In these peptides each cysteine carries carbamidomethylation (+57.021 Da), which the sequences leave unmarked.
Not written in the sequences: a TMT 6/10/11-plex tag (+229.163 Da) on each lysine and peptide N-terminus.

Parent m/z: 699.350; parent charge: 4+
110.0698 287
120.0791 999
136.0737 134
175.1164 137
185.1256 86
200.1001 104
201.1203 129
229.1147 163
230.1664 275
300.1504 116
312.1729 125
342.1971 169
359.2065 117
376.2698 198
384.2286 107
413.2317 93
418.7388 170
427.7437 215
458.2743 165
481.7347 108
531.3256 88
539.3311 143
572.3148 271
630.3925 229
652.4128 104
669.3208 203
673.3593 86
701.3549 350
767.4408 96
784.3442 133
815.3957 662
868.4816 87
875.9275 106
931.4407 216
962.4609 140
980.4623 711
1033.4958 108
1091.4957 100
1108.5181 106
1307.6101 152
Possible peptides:
* EVNENFAIDLIAQQPVN[+0.9840]EVEHR (99%)
Calculated mass: 2793.4136 Da
Share of listed intensity explained: 76%
Cleavages seen: 14 of 21
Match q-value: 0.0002
Protein: NADH dehydrogenase [ubiquinone] iron-sulfur protein 6, mitochondrial (Ndufs6, P52503)
Observed mass: 2793.371 Da
Order not fixed by the main ion series: I8-I11, A12-Q13, P15-V16, E18-E20
Interpreted peaks:
110.0698 287 imm H
120.0791 999 imm F
136.0737 134 ?
175.1164 137 y1
185.1256 86 internal AI
200.1001 104 internal AQ
201.1203 129 internal ID-CO
229.1147 163 internal ID
230.1664 275 cleaved tag
300.1504 116 internal AID
312.1729 125 y2
342.1971 169 internal IDL
359.2065 117 b1
376.2698 198 ?
384.2286 107 ?
413.2317 93 internal AIDL
418.7388 170 ?
427.7437 215 ?
458.2743 165 b2
481.7347 108 y8-H2O^2
531.3256 88 ?
539.3311 143 ?
572.3148 271 b3
630.3925 229 ?
652.4128 104 ?
669.3208 203 y5
673.3593 86 a4
701.3549 350 b4
767.4408 96 ?
784.3442 133 y6
815.3957 662 b5
868.4816 87 ?
875.9275 106 ?
931.4407 216 ?
962.4609 140 b6
980.4623 711 y8
1033.4958 108 b7
1091.4957 100 y9-NH3
1108.5181 106 y9
1307.6101 152 y11

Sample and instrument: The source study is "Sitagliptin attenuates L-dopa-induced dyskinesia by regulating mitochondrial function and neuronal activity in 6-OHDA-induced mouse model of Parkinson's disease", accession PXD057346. Sample: Mus musculus. For digestion, trypsin was used. Precursors were fragmented using HCD; instrument: Orbitrap Exploris 240.